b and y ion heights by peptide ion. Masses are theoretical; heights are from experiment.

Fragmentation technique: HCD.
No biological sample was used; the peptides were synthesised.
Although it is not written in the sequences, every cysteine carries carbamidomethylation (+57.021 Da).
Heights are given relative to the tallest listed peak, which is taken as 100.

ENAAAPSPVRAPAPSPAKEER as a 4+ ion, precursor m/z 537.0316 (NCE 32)
175.119/6 "y_1"
244.093/12 "b_2"
281.153/1 "y_4^2"
304.162/3 "y_2"
315.130/7 "b_3"
365.198/21 "y_6^2"
386.167/2 "b_4"
408.714/1 "y_7^2"
433.204/3 "y_3"
457.241/15 "y_8^2"
502.279/18 "y_14^3"
531.290/7 "y_15^3"
532.778/1 "b_11^2"
541.285/1 "y_10^2"
561.299/4 "y_4"
563.641/100 "y_16^3"
587.320/28 "y_17^3"
610.999/3 "y_18^3"
632.336/5 "y_5"
634.678/1 "y_19^3"
654.855/1 "y_12^2"
704.389/2 "y_13^2"
729.389/15 "y_6"
752.915/55 "y_14^2"
796.431/28 "y_15^2"
816.421/5 "y_7"
844.958/20 "y_16^2"
880.476/2 "y_17^2"
913.474/4 "y_8"
915.995/1 "y_18^2"

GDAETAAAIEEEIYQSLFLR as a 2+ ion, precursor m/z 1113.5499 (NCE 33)
175.119/27 "y_1"
244.093/15 "b_3"
288.203/14 "y_2"
373.135/8 "b_4"
435.271/23 "y_3"
474.183/8 "b_5"
616.257/17 "b_7"
635.388/20 "y_5"
763.446/16 "y_6"
800.378/17 "b_9"
926.509/32 "y_7"
1039.594/8 "y_8"
1297.679/16 "y_10"
1426.721/100 "y_11"

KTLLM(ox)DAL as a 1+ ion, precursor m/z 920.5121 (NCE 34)
132.102/3 "y_1"
203.139/7 "y_2"
230.150/26 "b_2"
318.166/9 "y_3"
343.234/54 "b_3"
456.318/100 "b_4"
465.201/34 "y_4"
578.285/25 "y_5"
603.353/28 "b_5"
691.370/6 "y_6"
718.380/64 "b_6"
789.417/33 "b_7"
792.417/4 "y_7"

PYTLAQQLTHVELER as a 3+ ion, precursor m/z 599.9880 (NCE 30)
175.119/24 "y_1"
261.123/58 "b_2"
304.162/4 "y_2"
362.171/29 "b_3"
391.711/15 "y_6^2"
417.246/8 "y_3"
442.235/10 "y_7^2"
498.777/5 "y_8^2"
546.288/30 "y_4"
546.292/30 "b_5"
562.807/11 "y_9^2"
577.304/8 "b_10^2"
626.836/18 "y_10^2"
626.838/18 "b_11^2"
645.357/31 "y_5"
662.354/74 "y_11^2"
674.351/8 "b_6"
718.896/40 "y_12^2"
769.420/100 "y_13^2"
782.416/28 "y_6"
802.409/8 "b_7"
850.952/48 "y_14^2"
883.463/32 "y_7"
996.547/18 "y_8"
1124.606/15 "y_9"